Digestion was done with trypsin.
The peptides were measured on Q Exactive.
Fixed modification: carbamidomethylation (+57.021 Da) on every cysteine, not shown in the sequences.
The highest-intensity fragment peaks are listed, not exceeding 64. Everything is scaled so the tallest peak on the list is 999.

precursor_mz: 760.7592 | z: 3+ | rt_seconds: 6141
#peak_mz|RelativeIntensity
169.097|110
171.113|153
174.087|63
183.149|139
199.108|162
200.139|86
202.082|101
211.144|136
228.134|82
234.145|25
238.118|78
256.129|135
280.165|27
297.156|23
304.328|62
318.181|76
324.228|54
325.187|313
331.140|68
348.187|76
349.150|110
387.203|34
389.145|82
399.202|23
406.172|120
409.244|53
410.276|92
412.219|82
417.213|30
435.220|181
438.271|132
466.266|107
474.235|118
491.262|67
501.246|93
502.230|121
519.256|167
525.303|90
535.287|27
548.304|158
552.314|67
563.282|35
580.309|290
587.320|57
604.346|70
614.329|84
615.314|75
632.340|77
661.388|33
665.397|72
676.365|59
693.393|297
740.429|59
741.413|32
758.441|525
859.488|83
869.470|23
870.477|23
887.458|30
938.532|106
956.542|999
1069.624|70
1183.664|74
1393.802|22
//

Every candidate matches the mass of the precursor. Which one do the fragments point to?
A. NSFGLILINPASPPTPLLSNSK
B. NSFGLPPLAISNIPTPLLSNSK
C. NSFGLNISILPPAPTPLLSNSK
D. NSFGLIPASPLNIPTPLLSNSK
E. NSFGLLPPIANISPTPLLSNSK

Answer: D

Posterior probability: 99%
Fragment assignments: y(2) 234.145 | y(3) 348.187 | y(4) 435.220 | y(5) 548.304 | y(6) 661.388 | y(7) 758.441 | y(8) 859.488 | y(9) 956.542 | y(10) 1069.624 | y(11) 1183.664 | y(13) 1393.802 | b(2) 202.082 | b(3) 349.150 | b(4) 406.172 | b(5) 519.256 | b(6) 632.340 | b(9) 887.458 | y(4)-H2O 417.213 | y(7)-H2O 740.429 | y(7)-NH3 741.413 | y(9)-H2O 938.532 | b(3)-H2O 331.140 | b(4)-NH3 389.145 | b(5)-H2O 501.246 | b(5)-NH3 502.230 | b(6)-H2O 614.329 | b(6)-NH3 615.314 | a(2) 174.087 | a(5) 491.262 | a(6) 604.346 | int(PA) 169.097 | int(GL) 171.113 | int(IP-CO) 183.149 | int(PT) 199.108 | int(LN-CO) 200.139 | int(IP) 211.144 | int(LN) 228.134 | int(PAS-H2O) 238.118 | int(PAS) 256.129 | int(FGL) 318.181 | int(LIP) 324.228 | int(PLN) 325.187 | int(IPTP) 409.244 | int(SPLN) 412.219 | int(PLNI) 438.271 | int(PASPL) 466.266 | int(PLLSN) 525.303 | int(PASPLN) 580.309